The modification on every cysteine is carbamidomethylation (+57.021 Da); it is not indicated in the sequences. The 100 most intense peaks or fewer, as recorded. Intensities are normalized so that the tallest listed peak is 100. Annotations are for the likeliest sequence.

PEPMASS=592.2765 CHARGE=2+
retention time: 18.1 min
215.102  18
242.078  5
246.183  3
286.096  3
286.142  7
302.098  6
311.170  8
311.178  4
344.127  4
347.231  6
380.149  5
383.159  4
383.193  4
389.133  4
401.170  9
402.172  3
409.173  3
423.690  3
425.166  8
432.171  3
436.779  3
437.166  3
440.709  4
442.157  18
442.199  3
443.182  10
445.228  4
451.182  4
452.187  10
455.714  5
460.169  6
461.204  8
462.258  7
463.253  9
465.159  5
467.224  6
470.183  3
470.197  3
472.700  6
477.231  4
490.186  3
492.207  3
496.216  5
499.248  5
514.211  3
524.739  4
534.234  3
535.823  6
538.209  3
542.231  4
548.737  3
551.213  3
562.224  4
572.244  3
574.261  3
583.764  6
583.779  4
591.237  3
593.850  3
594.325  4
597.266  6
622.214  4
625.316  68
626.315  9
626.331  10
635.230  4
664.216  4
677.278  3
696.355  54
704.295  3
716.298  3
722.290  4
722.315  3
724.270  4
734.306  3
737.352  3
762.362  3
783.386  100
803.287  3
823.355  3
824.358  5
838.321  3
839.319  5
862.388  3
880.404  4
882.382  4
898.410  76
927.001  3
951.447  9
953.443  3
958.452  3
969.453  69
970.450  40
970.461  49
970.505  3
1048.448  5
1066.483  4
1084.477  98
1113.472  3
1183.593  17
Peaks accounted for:
m/z 215.102: b2+
m/z 246.183: y2+
m/z 286.142: b3+
m/z 302.098: int(DAD)
m/z 347.231: y3+
m/z 383.159: b4-H2O+
m/z 383.193: y7-H2O++
m/z 389.133: int(DADS)
m/z 401.170: b4+
m/z 402.172: b4+ isotope
m/z 437.166: int(DSAY)
m/z 440.709: y8-H2O++
m/z 445.228: y4-NH3+
m/z 451.182: int(AYDT)
m/z 462.258: y4+
m/z 470.183: b5-H2O+
m/z 534.234: y10-NH3++
m/z 583.764: precursor-NH3++
m/z 625.316: y5+
m/z 626.315: y5+ isotope
m/z 696.355: y6+
m/z 704.295: b7-H2O+
m/z 722.290: b7+
m/z 783.386: y7+
m/z 880.404: y8-H2O+
m/z 898.410: y8+
m/z 951.447: y9-H2O+
m/z 969.453: y9+
m/z 970.450: y9+ isotope
m/z 970.461: y9+ isotope
m/z 1066.483: y10-H2O+
m/z 1084.477: y10+
Top hit: VDADSAYDTVK [99%]
Modifications: none; Chemical formula: C50H78N12O21; Theoretical neutral mass: 1182.5404 Da; Bonds covered: 9 of 10; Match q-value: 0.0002; Protein's organism: Caulobacter vibrioides; Measured neutral mass: 1182.538 Da; Peptide ends: one end was not made by the enzyme

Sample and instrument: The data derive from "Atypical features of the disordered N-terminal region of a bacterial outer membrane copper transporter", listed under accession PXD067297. Sample origin: Caulobacter vibrioides NA1000. Sample details: strain: NA1000; medium: PYE. The protease here was trypsin. Instrument used: timsTOF Pro.